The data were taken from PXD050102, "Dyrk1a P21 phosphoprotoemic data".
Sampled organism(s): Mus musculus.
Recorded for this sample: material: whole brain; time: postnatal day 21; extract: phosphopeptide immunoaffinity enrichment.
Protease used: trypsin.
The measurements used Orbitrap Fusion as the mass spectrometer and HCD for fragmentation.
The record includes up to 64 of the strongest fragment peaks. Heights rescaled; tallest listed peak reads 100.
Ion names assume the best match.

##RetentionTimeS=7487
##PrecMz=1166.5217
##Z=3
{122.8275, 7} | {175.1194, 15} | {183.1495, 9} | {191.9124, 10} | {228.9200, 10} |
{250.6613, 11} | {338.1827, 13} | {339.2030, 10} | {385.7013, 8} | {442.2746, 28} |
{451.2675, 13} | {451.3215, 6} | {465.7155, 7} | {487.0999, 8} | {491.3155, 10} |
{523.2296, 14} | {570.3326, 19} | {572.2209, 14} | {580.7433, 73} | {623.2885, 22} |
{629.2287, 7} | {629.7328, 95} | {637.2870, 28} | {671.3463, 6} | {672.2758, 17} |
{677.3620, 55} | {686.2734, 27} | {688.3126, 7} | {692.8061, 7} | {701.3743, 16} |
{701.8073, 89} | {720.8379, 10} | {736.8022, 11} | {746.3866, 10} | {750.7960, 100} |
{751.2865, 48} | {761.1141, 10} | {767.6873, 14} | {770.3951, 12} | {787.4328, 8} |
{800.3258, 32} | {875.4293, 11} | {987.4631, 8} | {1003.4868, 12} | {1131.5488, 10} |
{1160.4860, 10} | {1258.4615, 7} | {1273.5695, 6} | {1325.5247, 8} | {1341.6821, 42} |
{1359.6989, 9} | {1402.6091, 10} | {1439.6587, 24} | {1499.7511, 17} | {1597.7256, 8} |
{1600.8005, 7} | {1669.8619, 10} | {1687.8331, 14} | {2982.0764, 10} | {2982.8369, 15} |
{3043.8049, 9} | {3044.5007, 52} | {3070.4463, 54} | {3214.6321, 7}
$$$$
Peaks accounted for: y1 175.1194, y2 338.1827, y3 451.2675, y5 677.3620, y11 1439.6587, y13 1597.7256, b1 442.2746, b2 570.3326, b3 701.3743, b6^2 572.2209, b7 1258.4615, b7^2 629.7328, b8^2 686.2734, b9^2 750.7960, b10^2 800.3258, y6-H3PO4 746.3866, y7-H3PO4 875.4293, y8-H3PO4 1003.4868, y9-H3PO4 1131.5488, y11-H3PO4 1341.6821, y11-H3PO4^2 671.3463, y13-H3PO4 1499.7511, y14-H3PO4 1600.8005, y15-H3PO4 1687.8331, b4-H3PO4 770.3951, b4-H3PO4^2 385.7013, b5-H3PO4^2 465.7155, b6-H3PO4^2 523.2296, b7-H3PO4 1160.4860, b7-H3PO4^2 580.7433, b8-H3PO4 1273.5695, b8-H3PO4^2 637.2870, b9-H3PO4 1402.6091, b9-H3PO4^2 701.8073, PLQ internal 339.2030
Candidate: [+304.2071]-HQMS[+79.9663]C[+57.0215]DDIEVLSTGTPLQQES[+79.9663]PELYR
Confidence: firm, 99%
Molecular formula: C135[13C]7H228N36[15N]2O56P2S2 | Calculated mass: 3496.5254 Da | Error: +5.1 ppm | Backbone bonds with an ion: 14 of 25 | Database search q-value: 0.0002 | Source protein: Junctophilin-3 (Jph3, Q9ET77) | Location: 437-462 | Neutral mass: 3496.543 Da | Order taken from the database: S4-D6, L11-T13, G14-T15, P16-S21, P22-E23